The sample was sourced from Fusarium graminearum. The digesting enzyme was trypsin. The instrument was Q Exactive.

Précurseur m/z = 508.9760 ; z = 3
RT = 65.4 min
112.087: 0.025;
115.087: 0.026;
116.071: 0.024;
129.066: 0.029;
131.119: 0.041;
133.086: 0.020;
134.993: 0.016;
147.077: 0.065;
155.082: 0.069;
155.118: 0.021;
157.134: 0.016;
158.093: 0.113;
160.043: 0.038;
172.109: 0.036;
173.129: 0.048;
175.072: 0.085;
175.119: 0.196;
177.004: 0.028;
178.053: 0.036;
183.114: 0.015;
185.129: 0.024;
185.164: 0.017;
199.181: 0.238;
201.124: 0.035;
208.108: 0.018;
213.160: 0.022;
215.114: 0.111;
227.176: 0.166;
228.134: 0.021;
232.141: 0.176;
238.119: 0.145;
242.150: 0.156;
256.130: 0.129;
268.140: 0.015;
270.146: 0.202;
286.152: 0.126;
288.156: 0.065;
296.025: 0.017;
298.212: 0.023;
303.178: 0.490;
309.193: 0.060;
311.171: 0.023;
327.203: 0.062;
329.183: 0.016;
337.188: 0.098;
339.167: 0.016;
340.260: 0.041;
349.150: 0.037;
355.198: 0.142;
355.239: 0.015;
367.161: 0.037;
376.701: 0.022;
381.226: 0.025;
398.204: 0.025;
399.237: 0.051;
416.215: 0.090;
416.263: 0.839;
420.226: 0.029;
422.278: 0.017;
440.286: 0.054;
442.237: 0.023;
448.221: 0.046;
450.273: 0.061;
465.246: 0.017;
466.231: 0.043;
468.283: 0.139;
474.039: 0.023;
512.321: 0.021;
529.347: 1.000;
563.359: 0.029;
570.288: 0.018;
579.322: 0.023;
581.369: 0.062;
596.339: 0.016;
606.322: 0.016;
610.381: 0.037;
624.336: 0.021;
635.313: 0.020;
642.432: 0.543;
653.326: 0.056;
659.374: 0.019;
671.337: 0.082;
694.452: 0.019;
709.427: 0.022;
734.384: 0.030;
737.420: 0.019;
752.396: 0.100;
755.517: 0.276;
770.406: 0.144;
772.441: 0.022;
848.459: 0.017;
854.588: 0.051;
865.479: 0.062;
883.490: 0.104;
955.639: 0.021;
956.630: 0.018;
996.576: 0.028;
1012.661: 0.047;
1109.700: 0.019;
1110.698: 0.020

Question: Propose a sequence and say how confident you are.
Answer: SSLQPGTVLILLAGR
P(correct): 99%

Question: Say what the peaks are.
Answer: {"529.347": "y(5)", "416.263": "y(4)", "642.432": "y(6)", "303.178": "y(3)", "755.517": "y(7)", "199.181": "int LI-CO", "270.146": "b(3)-H2O", "175.119": "y(1)", "232.141": "y(2)", "227.176": "int LI", "242.150": "int LQ", "238.119": "int PGT-H2O", "770.406": "b(8)", "355.198": "int PGTV", "468.283": "int PGTVL", "256.130": "int PGT", "286.152": "y(3)-NH3", "158.093": "y(1)-NH3", "215.114": "y(2)-NH3", "883.490": "b(9)", "752.396": "b(8)-H2O", "416.215": "b(4)", "175.072": "b(2)", "671.337": "b(7)", "155.082": "int PG", "288.156": "b(3)", "147.077": "a(2)", "865.479": "b(9)-H2O", "581.369": "int PGTVLI", "653.326": "b(7)-H2O", "399.237": "y(4)-NH3", "854.588": "y(8)", "173.129": "int SL-CO", "1012.661": "y(10)", "340.260": "int LIL", "610.381": "y(12)-H2O++", "201.124": "int SL", "129.066": "int AG", "996.576": "b(10)", "112.087": "imm(R-NH3)", "398.204": "b(4)-H2O", "185.129": "int LA", "298.212": "int LLA", "311.171": "int SLQ-H2O", "213.160": "int VL", "955.639": "y(9)", "512.321": "y(5)-NH3", "1110.698": "y(11) iso1", "1109.700": "y(11)", "570.288": "b(6)", "185.164": "int VL-CO", "329.183": "int SLQ", "157.134": "int LA-CO", "183.114": "int SL-H2O"}

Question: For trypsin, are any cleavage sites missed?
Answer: There are none.

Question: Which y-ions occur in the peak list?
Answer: y1, y2, y3, y4, y5, y6, y7, y8, y9, y10 and y11.